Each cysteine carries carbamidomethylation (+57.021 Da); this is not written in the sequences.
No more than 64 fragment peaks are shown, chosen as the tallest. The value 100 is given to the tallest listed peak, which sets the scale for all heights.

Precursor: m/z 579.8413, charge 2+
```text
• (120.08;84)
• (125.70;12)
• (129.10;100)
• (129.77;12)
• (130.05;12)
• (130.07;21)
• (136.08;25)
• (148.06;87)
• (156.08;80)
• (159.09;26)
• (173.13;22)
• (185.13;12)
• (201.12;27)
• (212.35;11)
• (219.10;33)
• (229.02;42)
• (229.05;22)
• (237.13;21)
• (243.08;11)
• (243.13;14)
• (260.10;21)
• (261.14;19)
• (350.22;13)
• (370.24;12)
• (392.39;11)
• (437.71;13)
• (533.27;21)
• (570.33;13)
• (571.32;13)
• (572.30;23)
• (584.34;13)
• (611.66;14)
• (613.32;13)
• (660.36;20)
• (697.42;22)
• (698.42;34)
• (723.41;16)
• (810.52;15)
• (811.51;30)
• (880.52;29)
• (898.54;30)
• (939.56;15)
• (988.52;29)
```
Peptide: KLQSQLLSIE
Probability: 60%
Next best: KLQSQLLSLE, probability 40%
The sequence fits with Ile and with Leu.
Neutral mass: 1157.668 Da
Ions assigned for the leading candidate:
130.05	y1-H2O
148.06	y1
243.13	y2-H2O
261.14	y2
370.24	b3
571.32	precursor-NH3 2+
698.42	b6
811.51	b7
880.52	b8-H2O
898.54	b8

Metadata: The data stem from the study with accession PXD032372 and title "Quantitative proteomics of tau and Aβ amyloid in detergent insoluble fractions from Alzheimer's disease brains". The sample analysed here came from Homo sapiens. 1% sarkosyl extraction of frontal cortex, 100,000g pellet, trypsin or Lys-N digestion, stable isotope labelled standards, label-free LC-MS/MS on Orbitrap. Conditions of this sample: material: frontal cortex; clinical group: Alzheimer's disease. Digestion: Lys-N. Spectra were acquired by HCD fragmentation; the instrument was Orbitrap Eclipse.